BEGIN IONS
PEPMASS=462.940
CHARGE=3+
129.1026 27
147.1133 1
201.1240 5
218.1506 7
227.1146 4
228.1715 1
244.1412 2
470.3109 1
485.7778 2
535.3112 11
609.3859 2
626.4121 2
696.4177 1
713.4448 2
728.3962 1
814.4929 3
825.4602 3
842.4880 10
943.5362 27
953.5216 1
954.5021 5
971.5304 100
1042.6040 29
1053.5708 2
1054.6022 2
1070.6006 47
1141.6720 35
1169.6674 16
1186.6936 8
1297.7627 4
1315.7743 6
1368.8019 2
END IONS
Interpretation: SRIIRSEEVVKA
ID confidence: 99%
PTMs: none | Backbone bonds with an ion: 9 of 11 | Source protein: Large ribosomal subunit protein uL4 (rpl-4, O02056) | Organism: Caenorhabditis elegans | Neutral mass: 1385.798 Da | Specificity: one end was not made by the enzyme
Explained peaks: {"971.5304": "b(8)", "1070.6006": "b(9)", "1141.6720": "a(10)", "1042.6040": "a(9)", "943.5362": "a(8)", "1169.6674": "b(10)", "842.4880": "b(7)", "218.1506": "y(2)", "954.5021": "b(8)-NH3", "201.1240": "y(2)-NH3", "227.1146": "b(2)-NH3", "1297.7627": "b(11)", "825.4602": "b(7)-NH3", "814.4929": "a(7)", "626.4121": "b(5)", "244.1412": "b(2)", "609.3859": "b(5)-NH3", "1053.5708": "b(9)-NH3", "713.4448": "b(6)", "470.3109": "b(4)", "953.5216": "b(8)-H2O", "696.4177": "b(6)-NH3", "228.1715": "internal VK"}

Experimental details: The sample is from Caenorhabditis elegans. Cleaved with chymotrypsin.